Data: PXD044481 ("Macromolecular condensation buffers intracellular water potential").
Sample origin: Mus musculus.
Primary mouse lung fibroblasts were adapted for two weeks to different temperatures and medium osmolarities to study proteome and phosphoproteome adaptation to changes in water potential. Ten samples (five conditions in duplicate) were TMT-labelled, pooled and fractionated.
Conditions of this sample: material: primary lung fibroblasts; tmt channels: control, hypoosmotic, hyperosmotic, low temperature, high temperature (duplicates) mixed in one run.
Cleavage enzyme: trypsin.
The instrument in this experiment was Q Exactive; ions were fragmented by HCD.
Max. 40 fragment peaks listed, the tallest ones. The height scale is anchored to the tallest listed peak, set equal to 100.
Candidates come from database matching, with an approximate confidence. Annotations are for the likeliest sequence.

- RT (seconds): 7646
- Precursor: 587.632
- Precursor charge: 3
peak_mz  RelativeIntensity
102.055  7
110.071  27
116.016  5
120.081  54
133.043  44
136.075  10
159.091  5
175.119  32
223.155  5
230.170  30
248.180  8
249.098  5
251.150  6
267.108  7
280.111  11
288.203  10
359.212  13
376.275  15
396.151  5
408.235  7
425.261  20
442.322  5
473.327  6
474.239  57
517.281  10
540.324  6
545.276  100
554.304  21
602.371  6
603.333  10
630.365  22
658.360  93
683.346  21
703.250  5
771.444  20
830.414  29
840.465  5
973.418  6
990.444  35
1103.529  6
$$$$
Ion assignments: 102.055 [immonium E]; 110.071 [immonium H]; 120.081 [immonium F]; 133.043 [immonium C(cam)]; 175.119 [y1+]; 223.155 [int HI-CO]; 230.170 [cleaved tag]; 249.098 [int EH-H2O]; 251.150 [int HI]; 267.108 [int EH]; 288.203 [y2+]; 359.212 [b1+]; 396.151 [int EEH]; 408.235 [y3-NH3+]; 425.261 [y3+]; 474.239 [b2+]; 517.281 [a3+]; 545.276 [b3+]; 554.304 [y4+]; 630.365 [a4+]; 658.360 [b4+]; 683.346 [y5+]; 771.444 [b5+]; 830.414 [y6+]; 973.418 [y7-NH3+]; 990.444 [y7+]; 1103.529 [y8+]
Top hit: [TMT6plex]-EDALIC[Carbamidomethyl]FEEHIR, almost certain, 99%
Formula: C74[13C]4H122N19[15N]O24S
Theoretical neutral mass: 1759.8766 Da
Matched intensity: 88%
Order not fixed by the main ion series: none